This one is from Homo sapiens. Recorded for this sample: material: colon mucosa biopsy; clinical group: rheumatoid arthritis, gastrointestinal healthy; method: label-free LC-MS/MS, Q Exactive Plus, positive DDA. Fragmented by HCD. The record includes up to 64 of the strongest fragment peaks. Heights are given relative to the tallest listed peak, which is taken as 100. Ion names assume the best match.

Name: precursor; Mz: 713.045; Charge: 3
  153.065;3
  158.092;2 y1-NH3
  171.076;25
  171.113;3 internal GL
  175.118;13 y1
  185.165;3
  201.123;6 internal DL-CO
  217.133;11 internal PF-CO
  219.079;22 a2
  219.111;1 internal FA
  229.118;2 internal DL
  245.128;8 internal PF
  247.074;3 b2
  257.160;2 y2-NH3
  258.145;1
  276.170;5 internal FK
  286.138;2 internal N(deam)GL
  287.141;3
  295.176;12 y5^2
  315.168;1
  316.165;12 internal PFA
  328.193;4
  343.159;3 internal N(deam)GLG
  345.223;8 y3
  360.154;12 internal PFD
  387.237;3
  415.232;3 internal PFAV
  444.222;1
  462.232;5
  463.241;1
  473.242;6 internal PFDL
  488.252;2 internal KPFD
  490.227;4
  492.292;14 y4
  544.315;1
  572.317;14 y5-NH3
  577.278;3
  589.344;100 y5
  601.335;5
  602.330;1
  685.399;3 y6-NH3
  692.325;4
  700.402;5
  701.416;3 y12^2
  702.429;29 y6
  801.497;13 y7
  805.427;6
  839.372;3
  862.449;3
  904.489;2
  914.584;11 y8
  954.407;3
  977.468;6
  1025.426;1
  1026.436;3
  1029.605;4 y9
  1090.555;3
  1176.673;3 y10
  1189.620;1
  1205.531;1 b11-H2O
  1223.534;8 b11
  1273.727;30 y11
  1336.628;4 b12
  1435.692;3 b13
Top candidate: DMN(deam)GLGFKPFDLVIPFAVR (99%)
Molecular formula: C101H153N23O26S
Calculated monoisotopic mass: 2136.1078 Da
Bond coverage: 12 of 18
Source protein: Filamin-B (FLNB, O75369)
Protein's organism: Homo sapiens
Observed mass: 2136.113 Da
Residues whose order the peaks leave open: D1-M2, N3-F7, A17-V18